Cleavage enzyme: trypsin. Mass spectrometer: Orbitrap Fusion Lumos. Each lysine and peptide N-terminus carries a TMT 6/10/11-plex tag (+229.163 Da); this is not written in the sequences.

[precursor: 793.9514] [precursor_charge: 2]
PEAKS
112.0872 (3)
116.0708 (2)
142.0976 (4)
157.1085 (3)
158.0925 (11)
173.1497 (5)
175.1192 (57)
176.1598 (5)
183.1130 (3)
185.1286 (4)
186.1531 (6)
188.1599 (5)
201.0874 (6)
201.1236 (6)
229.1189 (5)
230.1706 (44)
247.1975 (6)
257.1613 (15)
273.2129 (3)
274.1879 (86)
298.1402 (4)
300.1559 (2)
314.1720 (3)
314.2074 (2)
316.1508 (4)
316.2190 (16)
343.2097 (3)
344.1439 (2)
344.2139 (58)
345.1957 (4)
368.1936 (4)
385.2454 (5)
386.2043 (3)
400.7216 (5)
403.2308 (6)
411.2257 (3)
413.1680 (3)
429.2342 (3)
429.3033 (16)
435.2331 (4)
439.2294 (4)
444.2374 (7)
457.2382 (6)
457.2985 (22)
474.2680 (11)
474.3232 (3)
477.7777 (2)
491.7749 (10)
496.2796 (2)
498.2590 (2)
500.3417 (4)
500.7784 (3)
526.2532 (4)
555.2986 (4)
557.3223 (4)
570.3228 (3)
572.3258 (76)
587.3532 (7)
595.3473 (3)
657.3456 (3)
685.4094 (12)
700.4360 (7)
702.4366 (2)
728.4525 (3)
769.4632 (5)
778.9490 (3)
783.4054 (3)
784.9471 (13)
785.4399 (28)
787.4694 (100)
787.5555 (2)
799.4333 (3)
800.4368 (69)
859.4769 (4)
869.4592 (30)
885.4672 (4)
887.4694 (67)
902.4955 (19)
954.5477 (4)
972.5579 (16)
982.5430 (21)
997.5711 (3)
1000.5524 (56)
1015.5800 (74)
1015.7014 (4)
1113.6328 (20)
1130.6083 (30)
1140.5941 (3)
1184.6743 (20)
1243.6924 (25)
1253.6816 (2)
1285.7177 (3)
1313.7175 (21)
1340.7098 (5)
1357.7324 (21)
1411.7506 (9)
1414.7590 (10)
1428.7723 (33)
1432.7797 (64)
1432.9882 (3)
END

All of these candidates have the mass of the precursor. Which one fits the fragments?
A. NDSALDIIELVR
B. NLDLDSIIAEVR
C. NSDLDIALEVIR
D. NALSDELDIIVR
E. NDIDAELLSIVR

Answer B: NLDLDSIIAEVR. Match counts for b and y ions: 5 for A, 21 for B, 5 for C, 6 for D and 7 for E.

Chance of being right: 0.99
Peak assignments: 175.1192 (y1); 274.1879 (y2); 403.2308 (y3); 474.2680 (y4); 587.3532 (y5); 700.4360 (y6); 787.4694 (y7); 902.4955 (y8); 1015.5800 (y9); 1130.6083 (y10); 1243.6924 (y11); 344.2139 (b1); 457.2985 (b2); 572.3258 (b3); 685.4094 (b4); 800.4368 (b5); 887.4694 (b6); 1000.5524 (b7); 1113.6328 (b8); 1184.6743 (b9); 1313.7175 (b10); 157.1085 (y1-H2O); 158.0925 (y1-NH3); 257.1613 (y2-NH3); 386.2043 (y3-NH3); 457.2382 (y4-NH3); 570.3228 (y5-NH3); 769.4632 (y7-H2O); 885.4672 (y8-NH3); 997.5711 (y9-H2O); 555.2986 (b3-NH3); 783.4054 (b5-NH3); 869.4592 (b6-H2O); 982.5430 (b7-H2O); 316.2190 (a1); 429.3033 (a2); 859.4769 (a6); 972.5579 (a7); 1285.7177 (a10); 784.9471 (precursor-H2O++); 785.4399 (precursor-NH3++); 183.1130 (SI-H2O internal); 185.1286 (IA internal); 201.0874 (AE internal); 201.1236 (SI internal); 229.1189 (LD internal); 298.1402 (LDS-H2O internal); 300.1559 (AEV internal); 314.1720 (IAE internal); 314.2074 (SII internal); 316.1508 (LDS internal); 344.1439 (DLD internal); 385.2454 (SIIA internal); 429.2342 (LDSI internal); 112.0872 (imm(R-NH3)); 230.1706 (tag ion)